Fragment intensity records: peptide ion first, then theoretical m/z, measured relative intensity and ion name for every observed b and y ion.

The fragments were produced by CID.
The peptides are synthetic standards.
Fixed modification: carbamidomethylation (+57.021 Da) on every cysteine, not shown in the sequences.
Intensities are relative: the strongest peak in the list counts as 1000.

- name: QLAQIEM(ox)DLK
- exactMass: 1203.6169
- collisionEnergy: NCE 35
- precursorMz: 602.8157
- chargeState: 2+
242.150/131 b2
260.197/186 y2
313.187/172 b3
326.155/7 y5++
375.224/151 y3
441.246/49 b4
446.726/232 y7++
482.244/234 y8++
522.259/222 y4
554.330/72 b5
651.302/1000 y5
683.372/31 b6
764.386/856 y6
830.408/23 b7
892.444/248 y7
945.435/127 b8
963.482/405 y8
1058.519/100 b9
1076.566/28 y9

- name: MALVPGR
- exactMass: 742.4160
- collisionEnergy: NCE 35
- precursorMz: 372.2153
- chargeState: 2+
175.119/248 y1
203.085/417 b2
232.140/4 y2
271.176/58 y5++
306.695/14 y6++
316.169/292 b3
329.193/692 y3
415.237/312 b4
428.262/387 y4
512.290/3 b5
541.346/1000 y5
569.312/2 b6
612.383/222 y6

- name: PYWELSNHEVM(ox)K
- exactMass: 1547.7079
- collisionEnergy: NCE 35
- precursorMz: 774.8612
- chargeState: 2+
261.123/170 b2
294.148/213 y2
387.184/6 y6++
393.217/186 y3
430.700/5 y7++
447.203/240 b3
487.242/43 y8++
514.235/13 b8++
522.259/206 y4
576.245/533 b4
578.757/66 b9++
628.291/174 b10++
644.803/1000 y10++
659.318/277 y5
689.329/408 b5
701.808/321 b11++
726.335/193 y11++
860.393/837 y7
890.404/43 b7
973.477/533 y8
1027.463/317 b8
1102.520/399 y9
1156.506/344 b9
1255.574/498 b10
1288.599/290 y10
1402.610/150 b11
1451.662/11 y11

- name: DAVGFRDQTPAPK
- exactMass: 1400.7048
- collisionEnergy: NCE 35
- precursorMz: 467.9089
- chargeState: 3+
147.113/1 y1
187.071/163 b2
206.631/3 y4++
244.166/3 y2
257.155/5 y5++
286.140/159 b3
315.203/4 y3
321.184/1 y6++
323.669/3 b6++
343.161/20 b4
378.698/1 y7++
381.182/1 b7++
412.255/25 y4
445.212/7 b8++
456.749/35 y8++
490.230/5 b5
495.736/22 b9++
513.303/9 y5
530.283/102 y9++
558.793/852 y10++
579.781/2 b11++
608.328/1000 y11++
628.307/2 b12++
641.362/2 y6
643.846/4 y12++
646.331/1 b6
756.389/3 y7
761.358/1 b7
889.416/1 b8
990.464/1 b9

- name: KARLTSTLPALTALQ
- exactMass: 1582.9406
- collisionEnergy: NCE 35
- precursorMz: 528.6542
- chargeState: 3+
200.139/1 b2
235.166/2 b4++
260.160/65 y2
329.206/3 b6++
331.198/21 y3
356.240/3 b3
432.245/23 y4
436.272/197 b8++
469.325/6 b4
520.317/29 b10++
545.329/6 y5
570.372/3 b5
576.859/49 b11++
616.366/4 y6
627.382/134 b12++
657.404/3 b6
662.901/384 b13++
692.912/4 y13++
713.419/16 y7
719.443/1000 b14++
758.452/2 b7
826.503/2 y8
871.536/5 b8
927.551/5 y9
968.589/1 b9
1014.583/1 y10
1039.626/1 b10
1115.631/1 y11
1152.710/1 b11
1253.758/1 b12
1324.795/1 b13

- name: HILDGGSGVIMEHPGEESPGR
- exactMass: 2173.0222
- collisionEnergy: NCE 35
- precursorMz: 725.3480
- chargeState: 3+
240.134/1 b4++
251.150/62 b2
297.156/2 b6++
329.193/12 y3
337.659/4 y6++
364.234/11 b3
366.170/1 y7++
369.182/3 b8++
414.696/19 y8++
416.225/30 y4
418.717/7 b9++
475.259/7 b10++
479.261/22 b4
483.225/18 y9++
536.283/3 b5
540.779/3 b11++
545.268/15 y5
547.747/3 y10++
593.304/12 b6
605.300/8 b12++
613.267/17 y11++
669.809/22 y12++
673.830/81 b13++
674.310/35 y6
680.336/5 b7
719.343/15 y13++
731.332/17 y7
737.358/17 b8
747.854/23 y14++
750.867/3 b15++
791.370/8 y15++
815.388/12 b16++
819.881/30 y16++
828.385/214 y8
836.426/32 b9
848.391/230 y17++
879.909/47 b17++
905.905/190 y18++
923.425/22 b18++
949.510/33 b10
962.447/1000 y19++
965.444/58 y9
971.952/3 b19++
1000.463/5 b20++
1018.989/131 y20++
1080.551/10 b11
1094.486/32 y10
1209.593/32 b12
1225.527/28 y11
1338.611/18 y12
1346.652/12 b13
1581.733/1 y15

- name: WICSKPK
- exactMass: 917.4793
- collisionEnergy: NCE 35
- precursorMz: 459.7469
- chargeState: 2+
147.113/11 y1
230.150/2 y4++
244.166/97 y2
300.171/168 b2
310.165/12 y5++
338.168/10 b5++
366.707/8 y6++
372.261/39 y3
386.694/13 b6++
460.201/1 b3
547.233/22 b4
619.323/1000 y5
675.328/35 b5
732.407/62 y6
772.381/10 b6